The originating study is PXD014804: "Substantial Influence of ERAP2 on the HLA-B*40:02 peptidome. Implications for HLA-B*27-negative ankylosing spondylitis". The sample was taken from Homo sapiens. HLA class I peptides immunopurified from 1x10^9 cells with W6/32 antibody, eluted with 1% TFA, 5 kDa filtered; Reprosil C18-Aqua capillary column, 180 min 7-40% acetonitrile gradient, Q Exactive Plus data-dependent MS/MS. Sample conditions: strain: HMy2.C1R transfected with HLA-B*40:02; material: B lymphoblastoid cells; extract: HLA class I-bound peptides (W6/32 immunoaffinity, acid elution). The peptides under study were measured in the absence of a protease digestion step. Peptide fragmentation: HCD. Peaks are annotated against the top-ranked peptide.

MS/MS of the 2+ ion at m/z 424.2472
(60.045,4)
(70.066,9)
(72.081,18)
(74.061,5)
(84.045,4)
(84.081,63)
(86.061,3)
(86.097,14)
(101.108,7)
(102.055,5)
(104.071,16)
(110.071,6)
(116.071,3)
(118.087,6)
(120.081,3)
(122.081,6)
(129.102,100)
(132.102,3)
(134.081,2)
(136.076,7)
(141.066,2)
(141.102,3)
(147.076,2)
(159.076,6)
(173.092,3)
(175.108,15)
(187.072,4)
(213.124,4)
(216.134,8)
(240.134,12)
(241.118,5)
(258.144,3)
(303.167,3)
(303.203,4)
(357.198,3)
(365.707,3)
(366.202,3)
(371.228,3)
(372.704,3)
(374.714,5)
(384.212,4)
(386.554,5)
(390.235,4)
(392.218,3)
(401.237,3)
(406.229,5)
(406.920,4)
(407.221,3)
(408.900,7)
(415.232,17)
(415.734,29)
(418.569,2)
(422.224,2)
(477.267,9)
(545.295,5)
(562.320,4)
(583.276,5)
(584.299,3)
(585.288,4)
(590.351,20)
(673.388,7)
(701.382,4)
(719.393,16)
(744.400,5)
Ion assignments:
118.087  y1 +V
175.108  y2 +G
303.203  y3 +K
390.235  y4 +S
477.267  y5 +S
590.351  y6 +L
719.393  y7 +E
258.144  b2 +KE
371.228  b3 +L
545.295  b5 +SS
673.388  b6 +K
365.707  b7 2+ +G
701.382  y7-H2O
240.134  b2-H2O
241.118  b2-NH3
357.198  b7-NH3 2+
101.108  a1
415.734  parent-NH3 2+
303.167  internal-SSK
60.045  imm S
72.081  imm V
84.045  imm E-H2O
84.081  imm K-NH3
86.097  imm L/I
102.055  imm E
Sequences that fit: {"KELSSKGV": "99%"}
Mods: none | Molecular formula: C36H66N10O13 | Monoisotopic mass: 846.4811 Da | Precursor error: -1.5 ppm | Explained intensity: 48% | Cleavages seen: 7 of 7 | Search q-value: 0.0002 | From protein: Thymidylate synthase (TYMS, P04818) | Order not fixed by the main ion series: none